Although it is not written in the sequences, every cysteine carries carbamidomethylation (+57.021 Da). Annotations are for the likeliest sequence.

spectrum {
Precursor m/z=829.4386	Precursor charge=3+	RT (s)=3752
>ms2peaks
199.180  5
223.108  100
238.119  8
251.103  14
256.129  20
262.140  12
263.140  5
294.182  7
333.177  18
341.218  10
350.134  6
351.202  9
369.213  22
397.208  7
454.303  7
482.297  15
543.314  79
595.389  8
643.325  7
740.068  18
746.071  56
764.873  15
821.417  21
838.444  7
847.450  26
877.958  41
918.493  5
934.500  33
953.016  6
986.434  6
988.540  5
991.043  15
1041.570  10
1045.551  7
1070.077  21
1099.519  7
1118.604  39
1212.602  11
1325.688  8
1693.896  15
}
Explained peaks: 223.108 [a2] | 543.314 [y5] | 746.071 [y20+++] | 877.958 [y15++] | 1118.604 [y20++] | 934.500 [y16++] | 369.213 [int(PGTL)] | 1070.077 [y19++] | 821.417 [y14++] | 256.129 [int(PGT)] | 333.177 [y3] | 764.873 [y13++] | 482.297 [int(PGTLI)] | 991.043 [y17++] | 251.103 [b2] | 262.140 [y2] | 1041.570 [y18++] | 238.119 [int(PGT-H2O)] | 595.389 [int(PGTLIL)] | 397.208 [int(DPIA)] | 263.140 [y2 M+1] | 918.493 [y8]
Top hit: SYPGTLILISHDRDFLDPIADK
Estimated probability: 99%
Chemical formula: C113H176N28O35
Error: +3.5 ppm
Explained intensity: 77%
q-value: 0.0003
Protein match: Probable ATP-binding protein YheS (GPY51_12340, A0A6L9JPA9)
Position in protein: 194-215
Protein's organism: Photorhabdus laumondii

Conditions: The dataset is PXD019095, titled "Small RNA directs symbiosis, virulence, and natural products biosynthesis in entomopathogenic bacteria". The sample was obtained from Photorhabdus laumondii. Cell pellets lysed in deoxycholate buffer, reduced with TCEP, alkylated with chloroacetamide, trypsin digested, desalted on C18 spin columns; nanoLC C18 30 min gradient on Q Exactive Plus, label-free quantification. Digestion: trypsin.